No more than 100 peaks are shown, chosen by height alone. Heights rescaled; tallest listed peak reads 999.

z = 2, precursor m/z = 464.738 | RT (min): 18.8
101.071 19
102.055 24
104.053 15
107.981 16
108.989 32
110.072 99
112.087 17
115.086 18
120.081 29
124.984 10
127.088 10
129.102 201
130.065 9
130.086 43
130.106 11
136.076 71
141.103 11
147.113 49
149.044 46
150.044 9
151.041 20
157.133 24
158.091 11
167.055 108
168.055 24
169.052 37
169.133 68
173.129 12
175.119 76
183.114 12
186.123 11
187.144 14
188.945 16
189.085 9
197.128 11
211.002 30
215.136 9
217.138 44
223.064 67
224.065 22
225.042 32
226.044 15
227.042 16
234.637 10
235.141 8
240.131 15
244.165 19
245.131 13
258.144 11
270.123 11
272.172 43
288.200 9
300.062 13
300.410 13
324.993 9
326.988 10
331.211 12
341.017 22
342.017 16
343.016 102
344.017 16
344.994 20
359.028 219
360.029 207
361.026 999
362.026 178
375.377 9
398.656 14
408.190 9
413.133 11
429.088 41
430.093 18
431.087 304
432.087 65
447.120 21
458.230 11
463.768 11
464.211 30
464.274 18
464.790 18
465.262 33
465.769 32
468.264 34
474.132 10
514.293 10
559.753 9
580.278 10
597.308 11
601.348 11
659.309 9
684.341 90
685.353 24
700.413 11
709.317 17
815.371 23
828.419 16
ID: LMSEHGVR
Confidence: probable, 90%
Molecular formula: C38H65N13O12S
Theoretical neutral mass: 927.4596 Da
Matched intensity: 11%
Backbone bonds with an ion: 6 of 7
Residues the ladder does not order: G6-V7
Ions assigned:
mz,ion
175.119,y1
331.211,y3
468.264,y4
234.637,y4^2
597.308,y5
684.341,y6
815.371,y7
408.190,y7^2
245.131,b2
158.091,y1-NH3
580.278,y5-NH3
217.138,a2
102.055,imm(E)
104.053,imm(M)
110.072,imm(H)
112.087,imm(R-NH3)

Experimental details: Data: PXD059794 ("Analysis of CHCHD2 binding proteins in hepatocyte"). Biological source: Mus musculus. Sample conditions: material: primary hepatocytes; genotype: overexpression of human CHCHD2 (adenovirus); extract: co-immunoprecipitation eluate. Proteolysis: trypsin. Spectrometer: Q Exactive HF.